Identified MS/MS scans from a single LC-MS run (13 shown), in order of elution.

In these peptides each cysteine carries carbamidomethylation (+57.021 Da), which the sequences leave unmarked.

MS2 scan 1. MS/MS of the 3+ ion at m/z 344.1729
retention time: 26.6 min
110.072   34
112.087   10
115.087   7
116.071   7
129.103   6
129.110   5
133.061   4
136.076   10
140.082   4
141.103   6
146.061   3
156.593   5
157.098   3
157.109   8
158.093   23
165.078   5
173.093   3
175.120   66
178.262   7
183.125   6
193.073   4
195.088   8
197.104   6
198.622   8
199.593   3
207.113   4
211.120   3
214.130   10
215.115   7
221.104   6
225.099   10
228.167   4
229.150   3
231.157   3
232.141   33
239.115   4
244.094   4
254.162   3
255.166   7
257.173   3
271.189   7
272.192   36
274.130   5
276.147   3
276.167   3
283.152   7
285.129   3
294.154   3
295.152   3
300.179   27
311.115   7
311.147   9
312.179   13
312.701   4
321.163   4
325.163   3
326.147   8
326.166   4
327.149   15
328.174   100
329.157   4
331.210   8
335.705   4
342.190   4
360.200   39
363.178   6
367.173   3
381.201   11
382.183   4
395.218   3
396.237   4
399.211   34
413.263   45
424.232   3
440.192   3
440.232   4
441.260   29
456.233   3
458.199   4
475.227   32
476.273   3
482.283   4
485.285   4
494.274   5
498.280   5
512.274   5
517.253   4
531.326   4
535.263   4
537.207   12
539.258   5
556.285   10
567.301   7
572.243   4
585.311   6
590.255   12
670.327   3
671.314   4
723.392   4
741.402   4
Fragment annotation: 175.120 = y1, 232.141 = y2, 360.200 = y3, 475.227 = y4, 590.255 = y5, 214.130 = b2, 328.174 = b3, 441.260 = b4, 556.285 = b5, 671.314 = b6, 157.109 = y1-18, 158.093 = y1-17, 215.115 = y2-17, 342.190 = y3-18, 458.199 = y4-17, 572.243 = y5-18, 197.104 = b2-17, 311.147 = b3-17, 424.232 = b4-17, 539.258 = b5-17, 300.179 = a3, 413.263 = a4, 244.094 = internal DQ, 112.087 = immonium R-17
Proposed peptide: RGNLDDQGR
Certainty: 99%
Alternative assignments: none
Backbone bonds with an ion: 7 of 8
Neutral mass: 1029.497 Da

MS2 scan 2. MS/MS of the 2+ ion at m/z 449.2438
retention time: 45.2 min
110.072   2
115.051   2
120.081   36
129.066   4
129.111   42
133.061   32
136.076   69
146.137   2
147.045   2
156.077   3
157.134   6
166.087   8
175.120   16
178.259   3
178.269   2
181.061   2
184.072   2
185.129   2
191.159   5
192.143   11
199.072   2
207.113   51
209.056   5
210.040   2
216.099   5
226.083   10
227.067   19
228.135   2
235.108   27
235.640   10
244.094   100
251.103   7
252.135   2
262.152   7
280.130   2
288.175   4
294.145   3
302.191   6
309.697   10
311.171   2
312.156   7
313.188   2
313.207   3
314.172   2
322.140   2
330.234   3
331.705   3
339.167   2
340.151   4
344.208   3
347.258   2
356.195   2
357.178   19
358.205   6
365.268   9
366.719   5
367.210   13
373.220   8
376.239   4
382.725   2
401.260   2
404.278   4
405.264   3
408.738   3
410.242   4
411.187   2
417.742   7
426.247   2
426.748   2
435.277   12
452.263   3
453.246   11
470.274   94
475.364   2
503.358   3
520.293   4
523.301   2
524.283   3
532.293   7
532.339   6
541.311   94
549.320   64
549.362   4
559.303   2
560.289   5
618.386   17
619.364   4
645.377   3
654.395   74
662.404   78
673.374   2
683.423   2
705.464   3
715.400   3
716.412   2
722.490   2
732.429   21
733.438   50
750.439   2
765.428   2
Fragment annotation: 175.120 = y1, 373.220 = y3, 470.274 = y4, 235.640 = y4^2, 541.311 = y5, 654.395 = y6, 244.094 = b2, 357.178 = b3, 356.195 = y3-17, 452.263 = y4-18, 453.246 = y4-17, 523.301 = y5-18, 524.283 = y5-17, 262.152 = y5-18^2, 765.428 = y7-17, 382.725 = y7-18^2, 226.083 = b2-18, 227.067 = b2-17, 339.167 = b3-18, 340.151 = b3-17, 411.187 = b4-17, 216.099 = a2, 313.188 = internal QIA, 410.242 = internal QIAP
Proposed peptide: DQIAPPTR
Certainty: 99%
Alternative assignments: none
Backbone bonds with an ion: 5 of 7
Neutral mass: 896.473 Da

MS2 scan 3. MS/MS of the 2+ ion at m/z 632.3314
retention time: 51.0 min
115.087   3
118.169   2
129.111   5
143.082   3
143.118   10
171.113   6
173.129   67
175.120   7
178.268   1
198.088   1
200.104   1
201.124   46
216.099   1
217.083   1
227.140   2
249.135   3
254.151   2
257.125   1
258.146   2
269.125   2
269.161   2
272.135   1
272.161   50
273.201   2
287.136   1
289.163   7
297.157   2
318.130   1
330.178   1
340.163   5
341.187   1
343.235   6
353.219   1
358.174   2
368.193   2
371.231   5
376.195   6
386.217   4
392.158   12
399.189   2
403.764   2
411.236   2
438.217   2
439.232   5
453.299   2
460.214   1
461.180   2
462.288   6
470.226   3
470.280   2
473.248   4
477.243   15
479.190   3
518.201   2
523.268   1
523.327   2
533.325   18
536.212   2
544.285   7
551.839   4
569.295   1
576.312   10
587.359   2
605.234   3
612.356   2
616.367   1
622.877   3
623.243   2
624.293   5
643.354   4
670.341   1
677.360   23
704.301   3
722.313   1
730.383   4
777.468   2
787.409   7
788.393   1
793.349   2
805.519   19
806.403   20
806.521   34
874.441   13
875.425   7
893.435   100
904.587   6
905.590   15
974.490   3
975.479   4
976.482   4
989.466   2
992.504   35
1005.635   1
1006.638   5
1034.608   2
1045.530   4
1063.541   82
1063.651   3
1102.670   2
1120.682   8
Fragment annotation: 175.120 = y1, 289.163 = y2, 376.195 = y3, 477.243 = y4, 576.312 = y5, 677.360 = y6, 806.403 = y7, 893.435 = y8, 992.504 = y9, 1063.541 = y10, 201.124 = b2, 272.161 = b3, 371.231 = b4, 272.135 = y2-17, 460.214 = y4-17, 330.178 = y6-18^2, 788.393 = y7-18, 875.425 = y8-18, 438.217 = y8-18^2, 974.490 = y9-18, 975.479 = y9-17, 1045.530 = y10-18, 523.268 = y10-18^2, 254.151 = b3-18, 353.219 = b4-18, 569.295 = b6-18, 670.341 = b7-18, 173.129 = a2, 343.235 = a4, 143.118 = internal VA-28, 171.113 = internal VA, 217.083 = internal SE, 258.146 = internal AVS, 318.130 = internal SET, 976.482 = y9-17 13C
Proposed peptide: TVAVSETVTSNR
Certainty: 99%
Alternative assignments: none
Backbone bonds with an ion: 10 of 11
Neutral mass: 1262.648 Da

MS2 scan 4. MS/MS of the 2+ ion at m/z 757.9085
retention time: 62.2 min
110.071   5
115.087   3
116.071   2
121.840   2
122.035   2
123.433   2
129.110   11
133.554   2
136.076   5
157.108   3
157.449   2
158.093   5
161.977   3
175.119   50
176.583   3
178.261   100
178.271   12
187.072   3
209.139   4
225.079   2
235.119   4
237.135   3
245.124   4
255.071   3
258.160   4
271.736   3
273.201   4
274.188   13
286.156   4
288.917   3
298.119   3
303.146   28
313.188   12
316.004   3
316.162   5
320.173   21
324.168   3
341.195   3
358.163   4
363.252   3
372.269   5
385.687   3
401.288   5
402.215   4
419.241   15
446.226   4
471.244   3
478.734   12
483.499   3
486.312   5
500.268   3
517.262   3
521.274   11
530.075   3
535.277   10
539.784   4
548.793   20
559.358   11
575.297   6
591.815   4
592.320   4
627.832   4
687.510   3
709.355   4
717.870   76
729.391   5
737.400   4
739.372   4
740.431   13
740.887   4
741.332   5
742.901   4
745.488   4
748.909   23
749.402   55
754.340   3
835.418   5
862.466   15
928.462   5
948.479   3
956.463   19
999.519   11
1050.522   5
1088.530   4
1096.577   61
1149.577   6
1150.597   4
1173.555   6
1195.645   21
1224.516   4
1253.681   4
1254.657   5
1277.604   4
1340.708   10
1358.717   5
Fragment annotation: 175.119 = y1, 559.358 = y5, 862.466 = y8, 999.519 = y9, 500.268 = y9^2, 1096.577 = y10, 548.793 = y10^2, 1195.645 = y11, 320.173 = b2, 419.241 = b3, 956.463 = b8, 478.734 = b8^2, 535.277 = b9^2, 591.815 = b10^2, 1340.708 = b12, 157.108 = y1-18, 158.093 = y1-17, 245.124 = y2-17, 316.162 = y3-17, 539.784 = y10-18^2, 303.146 = b2-17, 402.215 = b3-17, 928.462 = a8, 748.909 = parent-18^2, 749.402 = parent-17^2, 235.119 = internal PH, 110.071 = immonium H, 136.076 = immonium Y, 592.320 = b10^2 13C
Proposed peptide: YRVPHSSELLASR
Certainty: 99%
Alternative assignments: none
Backbone bonds with an ion: 8 of 12
Neutral mass: 1513.802 Da

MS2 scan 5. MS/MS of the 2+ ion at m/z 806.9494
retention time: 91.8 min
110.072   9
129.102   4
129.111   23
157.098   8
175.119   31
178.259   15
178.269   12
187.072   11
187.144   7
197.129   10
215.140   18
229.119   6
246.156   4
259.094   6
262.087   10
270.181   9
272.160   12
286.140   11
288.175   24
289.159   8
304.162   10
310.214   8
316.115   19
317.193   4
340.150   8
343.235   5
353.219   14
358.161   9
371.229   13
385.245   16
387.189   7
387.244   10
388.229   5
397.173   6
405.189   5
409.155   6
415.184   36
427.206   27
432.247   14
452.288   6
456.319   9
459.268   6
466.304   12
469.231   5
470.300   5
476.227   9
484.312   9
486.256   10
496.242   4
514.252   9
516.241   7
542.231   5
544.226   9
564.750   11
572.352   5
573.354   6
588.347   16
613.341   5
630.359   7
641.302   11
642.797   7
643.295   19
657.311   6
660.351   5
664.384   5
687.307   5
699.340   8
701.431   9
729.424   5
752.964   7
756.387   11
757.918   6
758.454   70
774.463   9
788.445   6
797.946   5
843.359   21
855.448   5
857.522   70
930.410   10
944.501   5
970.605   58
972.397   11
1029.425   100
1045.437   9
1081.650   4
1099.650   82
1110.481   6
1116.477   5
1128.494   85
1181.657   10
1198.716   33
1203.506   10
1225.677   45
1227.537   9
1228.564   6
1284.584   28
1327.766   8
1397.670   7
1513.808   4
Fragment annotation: 432.247 = y4, 588.347 = y5, 701.431 = y6, 758.454 = y7, 857.522 = y8, 970.605 = y9, 1099.650 = y10, 1198.716 = y11, 1327.766 = y12, 664.384 = y12^2, 157.098 = b2, 286.140 = b3, 415.184 = b4, 514.252 = b5, 643.295 = b6, 855.448 = b8, 1181.657 = b11, 397.173 = b4-18, 496.242 = b5-18, 129.102 = a2, 387.189 = a4, 486.256 = a5, 797.946 = parent-18^2, 270.181 = internal IVG, 316.115 = internal GEE, 340.150 = internal EEV-18, 358.161 = internal EEV
Proposed peptide: VGEEVEIVGIRPTSK
Certainty: 99%
Alternative assignments: none
Backbone bonds with an ion: 10 of 14
Neutral mass: 1611.884 Da
Another precursor seems to contribute: LTLGVVGESDVDHDR (2+, m/z 806.40): 175.119 = y1, 215.140 = b2, 385.245 = b4, 427.206 = y3, 484.312 = b5, 542.231 = y4, 641.302 = y5, 843.359 = y7, 972.397 = y8, 1029.425 = y9, 1128.494 = y10, 1284.584 = y12, 1397.670 = y13

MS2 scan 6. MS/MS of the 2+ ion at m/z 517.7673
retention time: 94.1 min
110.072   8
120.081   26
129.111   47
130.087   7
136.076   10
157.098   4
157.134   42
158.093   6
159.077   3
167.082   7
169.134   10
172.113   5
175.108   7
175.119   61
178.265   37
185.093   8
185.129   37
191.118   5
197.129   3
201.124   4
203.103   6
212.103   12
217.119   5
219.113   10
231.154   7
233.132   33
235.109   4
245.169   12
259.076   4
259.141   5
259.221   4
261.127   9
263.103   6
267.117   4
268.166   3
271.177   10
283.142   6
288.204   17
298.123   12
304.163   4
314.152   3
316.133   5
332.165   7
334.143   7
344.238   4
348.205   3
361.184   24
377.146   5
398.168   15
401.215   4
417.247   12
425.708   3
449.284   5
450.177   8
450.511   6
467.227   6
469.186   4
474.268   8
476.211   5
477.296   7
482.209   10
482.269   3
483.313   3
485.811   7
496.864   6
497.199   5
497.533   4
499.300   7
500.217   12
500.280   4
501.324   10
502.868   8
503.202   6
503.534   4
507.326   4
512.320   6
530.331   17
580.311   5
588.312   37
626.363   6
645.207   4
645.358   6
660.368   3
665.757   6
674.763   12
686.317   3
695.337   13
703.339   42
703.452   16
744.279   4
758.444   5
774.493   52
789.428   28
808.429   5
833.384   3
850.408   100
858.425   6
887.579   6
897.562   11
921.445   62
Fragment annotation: 175.119 = y1, 361.184 = y3, 474.268 = y4, 588.312 = y5, 703.339 = y6, 850.408 = y7, 425.708 = y7^2, 921.445 = y8, 185.129 = b2, 158.093 = y1-17, 686.317 = y6-17, 833.384 = y7-17, 157.134 = a2, 334.143 = internal AFD, 377.146 = internal FDN, 120.081 = immonium F
Proposed peptide: IAFDNLADR
Certainty: 99%
Alternative assignments: none
Backbone bonds with an ion: 7 of 8
Neutral mass: 1033.520 Da

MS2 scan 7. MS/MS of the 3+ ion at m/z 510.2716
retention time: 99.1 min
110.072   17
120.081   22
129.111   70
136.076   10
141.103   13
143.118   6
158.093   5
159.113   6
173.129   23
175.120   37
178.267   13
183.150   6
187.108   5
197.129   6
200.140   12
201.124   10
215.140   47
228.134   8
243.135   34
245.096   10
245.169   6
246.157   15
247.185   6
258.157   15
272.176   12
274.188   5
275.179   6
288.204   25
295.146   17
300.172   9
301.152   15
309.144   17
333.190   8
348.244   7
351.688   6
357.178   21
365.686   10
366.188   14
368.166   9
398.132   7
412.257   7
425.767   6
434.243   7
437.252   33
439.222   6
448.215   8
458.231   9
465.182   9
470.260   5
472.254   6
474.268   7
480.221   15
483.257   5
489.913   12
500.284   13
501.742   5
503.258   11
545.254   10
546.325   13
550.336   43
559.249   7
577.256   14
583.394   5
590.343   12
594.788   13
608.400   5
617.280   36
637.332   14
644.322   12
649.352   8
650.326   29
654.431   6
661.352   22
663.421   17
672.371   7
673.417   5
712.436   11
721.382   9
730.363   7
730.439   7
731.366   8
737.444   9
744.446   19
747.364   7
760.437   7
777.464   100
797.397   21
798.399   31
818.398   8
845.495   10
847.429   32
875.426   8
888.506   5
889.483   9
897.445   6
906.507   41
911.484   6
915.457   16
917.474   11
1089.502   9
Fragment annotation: 175.120 = y1, 333.190 = y3, 448.215 = y4, 577.256 = y5, 747.364 = y7, 818.398 = y8, 915.457 = y9, 458.231 = y9^2, 721.382 = y14^2, 201.124 = b2, 158.093 = y1-17, 258.157 = y2-18, 559.249 = y5-18, 897.445 = y9-18, 483.257 = b5-18, 173.129 = a2
Proposed peptide: SLSVNIPAGIEDGTR
Certainty: 90%
Alternative assignments: none
Backbone bonds with an ion: 9 of 14
Neutral mass: 1527.793 Da
Another precursor seems to contribute: IENLIYVR (2+, m/z 510.30): 243.135 = b2, 274.188 = y2, 357.178 = b3, 437.252 = y3, 470.260 = b4, 550.336 = y4, 663.421 = y5, 777.464 = y6, 906.507 = y7

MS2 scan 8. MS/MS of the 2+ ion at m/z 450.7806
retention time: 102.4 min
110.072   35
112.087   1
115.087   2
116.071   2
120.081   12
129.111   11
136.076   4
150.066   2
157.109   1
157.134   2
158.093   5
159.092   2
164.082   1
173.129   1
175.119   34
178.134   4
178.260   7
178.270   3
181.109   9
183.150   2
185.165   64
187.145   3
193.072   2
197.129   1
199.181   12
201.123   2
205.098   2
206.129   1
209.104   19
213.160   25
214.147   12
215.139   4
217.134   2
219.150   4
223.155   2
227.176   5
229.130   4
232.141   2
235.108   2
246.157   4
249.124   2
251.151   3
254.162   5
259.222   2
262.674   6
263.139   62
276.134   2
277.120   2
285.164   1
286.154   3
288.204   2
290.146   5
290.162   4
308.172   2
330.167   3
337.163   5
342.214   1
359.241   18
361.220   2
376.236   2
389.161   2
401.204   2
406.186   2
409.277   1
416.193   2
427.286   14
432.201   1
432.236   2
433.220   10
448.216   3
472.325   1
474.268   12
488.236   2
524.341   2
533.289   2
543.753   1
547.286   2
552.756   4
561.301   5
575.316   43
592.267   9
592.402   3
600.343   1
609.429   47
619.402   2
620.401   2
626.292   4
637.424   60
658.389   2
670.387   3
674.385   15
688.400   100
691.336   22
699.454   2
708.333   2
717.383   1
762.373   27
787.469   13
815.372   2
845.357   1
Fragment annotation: 175.119 = y1, 246.157 = y2, 359.241 = y3, 474.268 = y4, 575.316 = y5, 688.400 = y6, 787.469 = y7, 213.160 = b2, 157.109 = y1-18, 158.093 = y1-17, 229.130 = y2-17, 342.214 = y3-17, 670.387 = y6-18, 409.277 = b4-18, 185.165 = a2, 330.167 = internal ITD, 401.204 = internal TDLA, 112.087 = immonium R-17
Proposed peptide: LVITDLAR
Certainty: 99%
Alternative assignments: none
Backbone bonds with an ion: 7 of 7
Neutral mass: 899.547 Da

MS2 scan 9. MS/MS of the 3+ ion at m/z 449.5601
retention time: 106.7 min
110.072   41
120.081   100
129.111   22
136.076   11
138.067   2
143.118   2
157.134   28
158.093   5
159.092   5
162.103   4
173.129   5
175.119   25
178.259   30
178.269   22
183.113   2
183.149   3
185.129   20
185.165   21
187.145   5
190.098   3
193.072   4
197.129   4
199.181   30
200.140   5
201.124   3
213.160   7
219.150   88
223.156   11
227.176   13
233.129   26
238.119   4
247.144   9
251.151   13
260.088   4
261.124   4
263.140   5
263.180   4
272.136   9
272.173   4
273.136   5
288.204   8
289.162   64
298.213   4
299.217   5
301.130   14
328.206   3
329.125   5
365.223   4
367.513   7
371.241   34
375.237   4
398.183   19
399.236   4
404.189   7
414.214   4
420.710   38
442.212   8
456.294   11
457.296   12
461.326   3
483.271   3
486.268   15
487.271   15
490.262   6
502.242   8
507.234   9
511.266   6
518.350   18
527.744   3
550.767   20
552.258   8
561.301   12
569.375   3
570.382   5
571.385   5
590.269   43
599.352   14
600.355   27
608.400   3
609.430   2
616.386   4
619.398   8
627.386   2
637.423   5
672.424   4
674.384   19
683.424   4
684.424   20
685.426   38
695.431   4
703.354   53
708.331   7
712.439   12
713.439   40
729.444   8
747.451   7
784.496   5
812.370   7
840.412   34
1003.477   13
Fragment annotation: 175.119 = y1, 289.162 = y2, 404.189 = y3, 590.269 = y4, 703.354 = y5, 840.412 = y6, 420.710 = y6^2, 1003.477 = y7, 502.242 = y7^2, 550.767 = y8^2, 367.513 = y8^3, 247.144 = b2, 158.093 = y1-17, 272.136 = y2-17, 219.150 = a2, 197.129 = internal VP, 223.156 = internal HL-28, 233.129 = internal PY-28, 251.151 = internal HL, 261.124 = internal PY, 273.136 = internal YH-28, 301.130 = internal YH, 398.183 = internal PYH, 414.214 = internal YHL, 511.266 = internal PYHL, 552.258 = internal HLWD, 812.370 = internal PYHLWD, 110.072 = immonium H, 120.081 = immonium F, 136.076 = immonium Y, 159.092 = immonium W
Proposed peptide: FVPYHLWDNR
Certainty: 99%
Alternative assignments: none
Backbone bonds with an ion: 8 of 9
Neutral mass: 1345.658 Da

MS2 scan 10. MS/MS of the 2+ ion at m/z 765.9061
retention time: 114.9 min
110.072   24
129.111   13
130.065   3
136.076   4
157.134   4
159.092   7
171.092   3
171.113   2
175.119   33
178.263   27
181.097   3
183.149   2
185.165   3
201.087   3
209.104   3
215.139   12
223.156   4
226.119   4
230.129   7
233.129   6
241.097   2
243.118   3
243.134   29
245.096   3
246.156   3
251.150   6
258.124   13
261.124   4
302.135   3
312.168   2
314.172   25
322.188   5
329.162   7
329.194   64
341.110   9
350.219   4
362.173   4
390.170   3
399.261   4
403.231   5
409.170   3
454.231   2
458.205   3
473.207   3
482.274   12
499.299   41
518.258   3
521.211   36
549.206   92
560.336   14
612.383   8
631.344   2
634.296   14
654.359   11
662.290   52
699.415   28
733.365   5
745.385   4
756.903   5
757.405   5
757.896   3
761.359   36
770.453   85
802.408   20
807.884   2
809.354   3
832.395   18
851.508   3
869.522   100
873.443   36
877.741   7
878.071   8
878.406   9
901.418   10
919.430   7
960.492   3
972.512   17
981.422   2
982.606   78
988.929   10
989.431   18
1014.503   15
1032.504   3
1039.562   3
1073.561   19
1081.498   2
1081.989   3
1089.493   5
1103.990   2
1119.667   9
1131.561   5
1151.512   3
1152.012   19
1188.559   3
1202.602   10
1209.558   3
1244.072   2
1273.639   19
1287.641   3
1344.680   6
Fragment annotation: 175.119 = y1, 499.299 = y4, 612.383 = y5, 699.415 = y6, 770.453 = y7, 869.522 = y8, 982.606 = y9, 1119.667 = y10, 560.336 = y10^2, 341.110 = b3, 549.206 = b5, 662.290 = b6, 761.359 = b7, 832.395 = b8, 919.430 = b9, 1032.504 = b10, 482.274 = y4-17, 851.508 = y8-18, 901.418 = b9-18, 1014.503 = b10-18, 521.211 = a5, 634.296 = a6, 733.365 = a7, 756.903 = parent-18^2, 171.113 = internal VA, 209.104 = internal AH, 223.156 = internal HL-28, 226.119 = internal PQ, 251.150 = internal HL, 322.188 = internal AHL, 350.219 = internal HLV, 110.072 = immonium H, 757.405 = parent-18^2 13C
Proposed peptide: (pyro)-QNDAHLVASIPQVR
Certainty: 99%
Alternative assignments: none
Backbone bonds with an ion: 9 of 13
Neutral mass: 1529.798 Da

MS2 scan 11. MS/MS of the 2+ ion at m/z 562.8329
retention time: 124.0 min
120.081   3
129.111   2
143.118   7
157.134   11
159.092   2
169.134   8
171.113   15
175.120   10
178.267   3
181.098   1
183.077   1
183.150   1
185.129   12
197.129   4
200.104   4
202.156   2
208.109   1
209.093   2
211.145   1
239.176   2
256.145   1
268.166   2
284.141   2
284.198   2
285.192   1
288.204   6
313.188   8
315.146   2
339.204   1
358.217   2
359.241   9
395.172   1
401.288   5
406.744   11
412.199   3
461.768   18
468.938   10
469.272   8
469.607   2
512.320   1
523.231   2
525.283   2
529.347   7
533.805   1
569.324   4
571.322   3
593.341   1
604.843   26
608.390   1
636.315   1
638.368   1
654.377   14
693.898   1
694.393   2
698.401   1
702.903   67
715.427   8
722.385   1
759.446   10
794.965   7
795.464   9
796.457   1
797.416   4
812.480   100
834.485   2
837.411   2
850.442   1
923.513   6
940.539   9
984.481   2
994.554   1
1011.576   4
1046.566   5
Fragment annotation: 175.120 = y1, 288.204 = y2, 401.288 = y3, 529.347 = y4, 715.427 = y5, 358.217 = y5^2, 812.480 = y6, 406.744 = y6^2, 940.539 = y7, 1011.576 = y8, 185.129 = b2, 313.188 = b3, 512.320 = y4-17, 698.401 = y5-17, 923.513 = y7-17, 994.554 = y8-17, 157.134 = a2, 285.192 = a3, 200.104 = internal AQ, 256.145 = internal PW-28, 284.141 = internal PW, 315.146 = internal WQ, 412.199 = internal QPW, 525.283 = internal PWQI, 638.368 = internal PWQII, 159.092 = immonium W
Proposed peptide: LAQPWQIIR
Certainty: 99%
Alternative assignments: none
Backbone bonds with an ion: 8 of 8
Neutral mass: 1123.651 Da

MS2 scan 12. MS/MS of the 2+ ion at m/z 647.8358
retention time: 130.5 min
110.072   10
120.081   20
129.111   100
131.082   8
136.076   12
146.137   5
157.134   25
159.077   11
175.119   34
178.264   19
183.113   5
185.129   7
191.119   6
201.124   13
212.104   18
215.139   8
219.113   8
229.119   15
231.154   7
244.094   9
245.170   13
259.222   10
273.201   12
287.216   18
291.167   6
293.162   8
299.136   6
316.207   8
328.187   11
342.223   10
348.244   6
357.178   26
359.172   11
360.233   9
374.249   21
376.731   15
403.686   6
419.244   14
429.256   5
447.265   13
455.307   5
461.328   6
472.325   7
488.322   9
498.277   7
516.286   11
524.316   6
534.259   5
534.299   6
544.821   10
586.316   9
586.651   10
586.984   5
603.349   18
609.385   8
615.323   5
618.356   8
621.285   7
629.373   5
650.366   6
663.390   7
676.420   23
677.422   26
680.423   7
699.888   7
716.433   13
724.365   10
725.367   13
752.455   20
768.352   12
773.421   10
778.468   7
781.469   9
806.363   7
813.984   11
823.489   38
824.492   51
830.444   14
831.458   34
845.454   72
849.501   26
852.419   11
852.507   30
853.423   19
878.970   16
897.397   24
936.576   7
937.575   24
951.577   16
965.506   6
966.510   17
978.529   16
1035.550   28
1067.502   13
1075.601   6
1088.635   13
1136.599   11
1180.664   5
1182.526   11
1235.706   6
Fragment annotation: 175.119 = y1, 488.322 = y4, 603.349 = y5, 716.433 = y6, 831.458 = y7, 978.529 = y8, 1035.550 = y9, 1136.599 = y10, 159.077 = b2, 586.316 = y5-17, 299.136 = b4-18, 131.082 = a2, 120.081 = immonium F
Proposed peptide: SATGFDIDIVTR
Certainty: 99%
Alternative assignments: none
Backbone bonds with an ion: 8 of 11
Neutral mass: 1293.657 Da

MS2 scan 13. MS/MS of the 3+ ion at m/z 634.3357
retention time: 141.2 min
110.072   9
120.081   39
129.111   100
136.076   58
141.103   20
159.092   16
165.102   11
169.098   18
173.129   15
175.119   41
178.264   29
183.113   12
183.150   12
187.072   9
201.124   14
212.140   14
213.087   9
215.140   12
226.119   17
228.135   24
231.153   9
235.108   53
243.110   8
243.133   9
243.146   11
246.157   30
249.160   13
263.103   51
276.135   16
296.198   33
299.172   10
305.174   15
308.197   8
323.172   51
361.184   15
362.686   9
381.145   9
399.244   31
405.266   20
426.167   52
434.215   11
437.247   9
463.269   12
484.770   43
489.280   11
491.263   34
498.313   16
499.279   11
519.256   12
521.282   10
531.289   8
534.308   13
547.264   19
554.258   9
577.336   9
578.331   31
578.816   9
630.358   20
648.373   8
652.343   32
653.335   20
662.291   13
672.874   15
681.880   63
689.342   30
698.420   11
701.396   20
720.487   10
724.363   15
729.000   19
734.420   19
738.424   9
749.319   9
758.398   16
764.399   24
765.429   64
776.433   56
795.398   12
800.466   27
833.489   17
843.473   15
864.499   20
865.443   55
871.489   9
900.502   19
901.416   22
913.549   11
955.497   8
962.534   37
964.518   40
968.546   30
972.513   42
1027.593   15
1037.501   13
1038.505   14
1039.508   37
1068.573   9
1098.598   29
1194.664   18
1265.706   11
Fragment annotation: 175.119 = y1, 489.280 = y4, 652.343 = y5, 765.429 = y6, 864.499 = y7, 554.258 = b6, 653.335 = b7, 724.363 = b8, 795.398 = b9, 1037.501 = b11, 758.398 = y14-17^2, 136.076 = immonium Y, 1038.505 = b11 13C
Proposed peptide: VPDGANVAANQVLYNLSR
Certainty: 90%
Alternative assignments: none
Backbone bonds with an ion: 9 of 17
Neutral mass: 1899.985 Da
Another precursor seems to contribute: GALNLVNEIGIR (2+, m/z 634.87): 701.396 = y6, 800.466 = y7, 913.549 = y8, 1027.593 = y9

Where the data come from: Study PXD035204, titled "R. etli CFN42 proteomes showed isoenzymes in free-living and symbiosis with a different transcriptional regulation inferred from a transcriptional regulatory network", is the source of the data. Material from Rhizobium etli CFN 42 was analysed. Sample details: strain: CFN42; material: free-living cells; setting: free-living culture; time: 6 h growth; medium: minimal medium with ammonium chloride and succinate. Protease used: trypsin. The instrument was LTQ, and the fragmentation method was HCD.